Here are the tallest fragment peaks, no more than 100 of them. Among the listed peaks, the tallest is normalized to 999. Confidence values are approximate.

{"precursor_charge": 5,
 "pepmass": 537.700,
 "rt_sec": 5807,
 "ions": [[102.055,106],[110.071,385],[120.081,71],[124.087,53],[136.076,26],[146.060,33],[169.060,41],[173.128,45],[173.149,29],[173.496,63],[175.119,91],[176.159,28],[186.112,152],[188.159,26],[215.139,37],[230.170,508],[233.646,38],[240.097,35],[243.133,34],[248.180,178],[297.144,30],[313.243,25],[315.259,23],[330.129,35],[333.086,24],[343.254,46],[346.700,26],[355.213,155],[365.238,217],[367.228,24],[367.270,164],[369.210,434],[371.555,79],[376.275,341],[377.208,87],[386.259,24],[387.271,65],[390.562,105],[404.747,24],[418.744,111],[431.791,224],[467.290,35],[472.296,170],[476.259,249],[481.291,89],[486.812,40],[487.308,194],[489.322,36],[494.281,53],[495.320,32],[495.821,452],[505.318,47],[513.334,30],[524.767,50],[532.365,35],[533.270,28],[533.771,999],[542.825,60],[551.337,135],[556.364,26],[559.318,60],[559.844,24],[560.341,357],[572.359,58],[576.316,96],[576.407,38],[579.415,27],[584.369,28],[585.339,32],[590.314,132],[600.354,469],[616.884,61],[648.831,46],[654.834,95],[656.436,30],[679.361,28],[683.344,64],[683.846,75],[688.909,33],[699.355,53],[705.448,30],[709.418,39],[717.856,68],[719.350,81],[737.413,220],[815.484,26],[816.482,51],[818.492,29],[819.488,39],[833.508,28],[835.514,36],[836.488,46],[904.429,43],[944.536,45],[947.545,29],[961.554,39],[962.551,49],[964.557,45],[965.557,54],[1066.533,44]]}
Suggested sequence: (tmt)-LEQHVDDLEGSLEQEK(tmt)K(tmt) (prob. 99%)
Modifications: a TMT 6/10/11-plex tag on the N-terminus, a TMT 6/10/11-plex tag on K16 and a TMT 6/10/11-plex tag on K17
Monoisotopic mass: 2683.4637 Da
Bond coverage: 16 of 16
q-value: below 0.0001
Precursor neutral mass: 2683.464 Da
Residues the ladder does not order: none
Identified fragments: 102.055 Imm-E, 110.071 Imm-H, 215.139 internal LE-CO, 230.170 intact tag, 243.133 internal LE, 315.259 a1, 330.129 internal VDD, 343.254 b1, 367.270 y2++, 369.210 b4++, 376.275 y1, 418.744 b5++, 431.791 y3++, 472.296 b2, 476.259 b6++, 486.812 y4-H2O++, 487.308 y4-NH3++, 495.821 y4++, 524.767 b7-H2O++, 533.771 b7++, 551.337 y5-H2O++, 560.341 y5++, 572.359 a3, 590.314 b8++, 600.354 b3, 616.884 y6++, 654.834 b9++, 683.344 b10++, 683.846 b10++ 13C, 688.909 y8++, 709.418 a4, 717.856 b11-H2O++, 737.413 b4, 836.488 b5, 1066.533 b7

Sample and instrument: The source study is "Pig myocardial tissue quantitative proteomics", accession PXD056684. The sample analysed here came from Sus scrofa domesticus. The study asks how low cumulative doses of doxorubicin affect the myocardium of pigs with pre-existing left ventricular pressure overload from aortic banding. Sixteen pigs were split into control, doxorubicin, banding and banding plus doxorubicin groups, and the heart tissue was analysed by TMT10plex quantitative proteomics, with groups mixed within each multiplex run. Recorded for this sample: strain: Large White; material: myocardial tissue. The digesting enzyme was trypsin. Instrument and fragmentation method: Orbitrap Fusion, HCD.